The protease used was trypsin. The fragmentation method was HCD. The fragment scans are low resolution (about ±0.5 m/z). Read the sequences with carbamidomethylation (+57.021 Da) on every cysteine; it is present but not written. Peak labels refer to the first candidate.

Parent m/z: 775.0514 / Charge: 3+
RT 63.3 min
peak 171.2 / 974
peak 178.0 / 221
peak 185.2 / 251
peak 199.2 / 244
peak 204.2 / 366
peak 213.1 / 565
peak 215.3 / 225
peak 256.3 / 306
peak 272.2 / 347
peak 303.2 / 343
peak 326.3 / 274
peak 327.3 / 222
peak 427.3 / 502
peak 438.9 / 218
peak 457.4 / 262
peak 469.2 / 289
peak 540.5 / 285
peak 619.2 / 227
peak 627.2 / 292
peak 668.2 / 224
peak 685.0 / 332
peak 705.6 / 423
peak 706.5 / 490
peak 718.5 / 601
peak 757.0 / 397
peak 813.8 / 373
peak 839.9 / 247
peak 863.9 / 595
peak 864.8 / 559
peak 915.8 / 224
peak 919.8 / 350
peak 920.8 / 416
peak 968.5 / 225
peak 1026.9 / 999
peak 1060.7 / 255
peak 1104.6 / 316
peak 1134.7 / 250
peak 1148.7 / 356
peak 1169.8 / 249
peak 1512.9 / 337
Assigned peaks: b2 171.2, b4++ 185.2, y2 204.2, b3 272.2, y3 303.2, y19+++ 685.0, y13++ 706.5, y20+++ 718.5, y14++ 757.0, y15++ 813.8, y16++ 863.9, y17++ 920.8, y19++ 1026.9, b20++ 1060.7, y10 1169.8, y14 1512.9
Top candidate: VATPDLTLTGGQSDERDTYVGK [99%]
Mods: none
Molecular formula: C98H159N27O38
Precursor error: -0.7 ppm
Explained intensity: 50%
Bond coverage: 11 of 21
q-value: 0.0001
Source protein: Probable subtilase-type serine protease DR_A0283 (DR_A0283, Q9RYM8)
Location: 542-563
Measured neutral mass: 2322.132 Da
Residues the ladder does not order: V1-A2, G10-Q12, S13-Y19, G21-K22